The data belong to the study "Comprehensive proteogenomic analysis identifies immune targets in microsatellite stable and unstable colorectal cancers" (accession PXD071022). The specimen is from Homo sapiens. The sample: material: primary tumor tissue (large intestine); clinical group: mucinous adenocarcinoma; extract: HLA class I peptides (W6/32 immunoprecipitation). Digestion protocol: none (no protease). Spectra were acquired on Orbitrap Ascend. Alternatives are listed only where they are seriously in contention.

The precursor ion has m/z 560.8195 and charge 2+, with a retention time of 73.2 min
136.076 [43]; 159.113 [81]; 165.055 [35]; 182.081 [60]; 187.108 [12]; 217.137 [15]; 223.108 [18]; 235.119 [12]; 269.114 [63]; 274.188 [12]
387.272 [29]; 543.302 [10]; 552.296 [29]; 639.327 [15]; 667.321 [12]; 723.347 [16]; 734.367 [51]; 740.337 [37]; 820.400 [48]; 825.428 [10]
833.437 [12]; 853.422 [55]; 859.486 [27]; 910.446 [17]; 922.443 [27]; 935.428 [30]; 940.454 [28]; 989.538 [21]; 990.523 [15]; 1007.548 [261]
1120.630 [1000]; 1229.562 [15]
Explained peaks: 387.272 y3 +VRL, 1007.548 y8, 734.367 b6, 833.437 b7 +V, 989.538 b8 +R, 859.486 y7-NH3, 990.523 y8-NH3, 217.137 a2, 1120.630 parent
Likeliest peptide: IMFRGEVRL
How sure: 98%
Modified residues: none; Precursor error: +1.9 ppm; Explained intensity: 68%; Cleavages seen: 4 of 8; Measured neutral mass: 1119.624 Da; Order taken from the database: M2-E6
Likely co-fragmented peptide: SVDPHGFISY, charge 2, m/z 561.27; its peaks: 182.081 y1, 187.108 b2, 269.114 y2, 723.347 y6, 740.337 b7, 820.400 y7, 853.422 b8, 935.428 y8, 940.454 b9